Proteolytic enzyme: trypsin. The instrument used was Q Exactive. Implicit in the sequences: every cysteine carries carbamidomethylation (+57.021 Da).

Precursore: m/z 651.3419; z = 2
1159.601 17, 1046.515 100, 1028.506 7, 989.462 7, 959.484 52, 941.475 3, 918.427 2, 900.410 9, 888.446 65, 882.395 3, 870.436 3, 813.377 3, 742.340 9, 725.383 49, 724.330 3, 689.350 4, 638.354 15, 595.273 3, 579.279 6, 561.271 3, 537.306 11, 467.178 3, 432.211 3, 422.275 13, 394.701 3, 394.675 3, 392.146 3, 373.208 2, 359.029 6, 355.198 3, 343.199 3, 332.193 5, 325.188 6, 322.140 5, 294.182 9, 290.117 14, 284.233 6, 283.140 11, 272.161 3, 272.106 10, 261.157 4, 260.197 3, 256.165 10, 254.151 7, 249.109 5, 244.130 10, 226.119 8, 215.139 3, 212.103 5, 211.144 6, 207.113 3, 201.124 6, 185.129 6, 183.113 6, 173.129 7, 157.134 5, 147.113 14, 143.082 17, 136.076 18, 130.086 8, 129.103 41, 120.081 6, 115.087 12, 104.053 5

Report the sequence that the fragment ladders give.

The precursor is at m/z 651.3419, its charge is 2+, and its neutral mass is 1300.669 Da.

Reading the y ions from the C-terminus, with water plus a proton (19.018) as the start:
y1 147.113: +128.095 = K
y2 294.182: +147.069 = F
y3 422.275: +128.093 = K
y4 537.306: +115.031 = D
y5 638.354: +101.048 = T
y6 725.383: +87.029 = S
y7 888.446: +163.063 = Y
y8 959.484: +71.038 = A
y9 1046.515: +87.031 = S
y10 1159.601: +113.086 = L/I
The whole peptide (MH+) lies 142.08 above the last y ion, matching perhaps A + A

b ladder, read from the N-terminal end, beginning with a proton (1.007):
b2 143.082: +142.075 = perhaps A + A
b3 256.165: +113.083 = L/I
b4 343.199: +87.034 = S

That gives <142.075>LSAYSTDKFK; these steps do not settle the rest. Any L could be I.

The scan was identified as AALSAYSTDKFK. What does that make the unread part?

142.075 = AA (calculated 142.074)
Peptide mass: 1300.666 Da (calculated).

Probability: 99%
Annotated peaks: 147.11 [y1 +K] | 294.18 [y2 +F] | 422.28 [y3 +K] | 537.31 [y4 +D] | 638.35 [y5 +T] | 725.38 [y6 +S] | 888.45 [y7 +Y] | 959.48 [y8 +A] | 1046.52 [y9 +S] | 1159.60 [y10 +L] | 143.08 [b2 +AA] | 256.17 [b3 +L] | 343.20 [b4 +S] | 129.10 [y1-H2O] | 130.09 [y1-NH3] | 870.44 [y7-H2O] | 941.48 [y8-H2O] | 1028.51 [y9-H2O] | 325.19 [b4-H2O] | 115.09 [a2] | 157.13 [internal-AL-CO] | 173.13 [internal-LS-CO] | 183.11 [internal-LS-H2O] | 185.13 [internal-AL] | 201.12 [internal-LS] | 244.13 [internal-DK] | 254.15 [internal-ALS-H2O] | 272.16 [internal-ALS] | 322.14 [internal-SAY] | 432.21 [internal-STDK] | 467.18 [internal-YSTD] | 120.08 [imm(F)] | 136.08 [imm(Y)]